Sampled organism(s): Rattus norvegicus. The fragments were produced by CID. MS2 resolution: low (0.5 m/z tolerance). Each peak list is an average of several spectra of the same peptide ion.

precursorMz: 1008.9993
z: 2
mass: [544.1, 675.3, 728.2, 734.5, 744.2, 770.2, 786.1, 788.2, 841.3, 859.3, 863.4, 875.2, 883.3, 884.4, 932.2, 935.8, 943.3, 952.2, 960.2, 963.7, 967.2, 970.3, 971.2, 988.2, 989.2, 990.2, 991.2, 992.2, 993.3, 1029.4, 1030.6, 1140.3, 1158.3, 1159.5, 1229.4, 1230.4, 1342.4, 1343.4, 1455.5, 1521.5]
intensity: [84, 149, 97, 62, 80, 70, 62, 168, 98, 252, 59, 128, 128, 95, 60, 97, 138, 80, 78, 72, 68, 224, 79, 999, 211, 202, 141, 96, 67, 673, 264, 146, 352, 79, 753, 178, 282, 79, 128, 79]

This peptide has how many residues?
18 amino acid residues.

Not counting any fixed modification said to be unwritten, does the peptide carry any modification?
No, there is none to report.

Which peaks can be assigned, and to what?
988.2 -> b9 | 1229.4 -> y11 | 1029.4 -> y9 | 1158.3 -> y10 | 1342.4 -> y12 | 1030.6 -> y9+i | 859.3 -> b8 | 970.3 -> b9-18 | 989.2 -> b9+i | 1230.4 -> y11+i | 788.2 -> b7 | 675.3 -> b6 | 1140.3 -> y10-18 | 943.3 -> y17-18^2 | 1455.5 -> y13 | 841.3 -> b8-18 | 935.8 -> b17^2 | 728.2 -> y13^2 | 544.1 -> b5-18 | 952.2 -> y17^2 | 1343.4 -> y12+i | 1521.5 -> b14 | 1159.5 -> y10+i | 971.2 -> b9-18+i | 960.2 -> a9 | 770.2 -> b7-18 | 932.2 -> y8

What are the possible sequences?
LGFEDLIAEPPTTHSFDK
Est. probability: 99%

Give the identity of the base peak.
m/z 988.2 is due to b9, that is, the first 9 residues (LGFEDLIAE), charge 1+.

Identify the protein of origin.
Caveolin-2 (Cav2, Q2IBC5), residues 51 to 68.

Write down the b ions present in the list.
b6, b7, b8, b9, b14 and b17.

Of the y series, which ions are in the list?
y8, y9, y10, y11, y12, y13 and y17.